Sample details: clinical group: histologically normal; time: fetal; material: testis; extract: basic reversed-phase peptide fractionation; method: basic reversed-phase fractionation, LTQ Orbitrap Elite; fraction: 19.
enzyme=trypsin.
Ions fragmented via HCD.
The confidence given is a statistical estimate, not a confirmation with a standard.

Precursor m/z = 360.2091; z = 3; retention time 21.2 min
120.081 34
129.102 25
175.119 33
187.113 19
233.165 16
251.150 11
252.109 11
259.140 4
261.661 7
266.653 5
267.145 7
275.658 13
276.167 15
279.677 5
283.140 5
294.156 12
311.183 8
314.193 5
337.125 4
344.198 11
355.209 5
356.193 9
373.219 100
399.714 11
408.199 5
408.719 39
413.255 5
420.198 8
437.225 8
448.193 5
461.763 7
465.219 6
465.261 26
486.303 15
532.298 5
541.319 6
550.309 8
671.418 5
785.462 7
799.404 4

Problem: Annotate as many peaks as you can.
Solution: y1 (175.119); y2 (276.167); y3 (373.219); y3++ (187.113); y4 (486.303); y6 (671.418); y7 (785.462); y8++ (461.763); b2 (294.156); b3 (408.199); b4 (465.219); y2-NH3 (259.140); y3-H2O (355.209); y3-NH3 (356.193); b4-NH3 (448.193); a1 (129.102); a4 (437.225); int(HN) (252.109)

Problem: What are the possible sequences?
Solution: [Carbamyl]-LHNGKLPTR 99%

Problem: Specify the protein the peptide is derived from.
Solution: Basement membrane-specific heparan sulfate proteoglycan core protein (HSPG2, P98160), residues 1809 to 1817.

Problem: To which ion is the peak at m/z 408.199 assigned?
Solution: At m/z 408.199 the ion is b3, which denotes the first 3 residues (LHN), charge 1+.

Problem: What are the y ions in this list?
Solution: y1, y2, y3, y4, y6, y7 and y8.

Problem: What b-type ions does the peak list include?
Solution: b2, b3 and b4.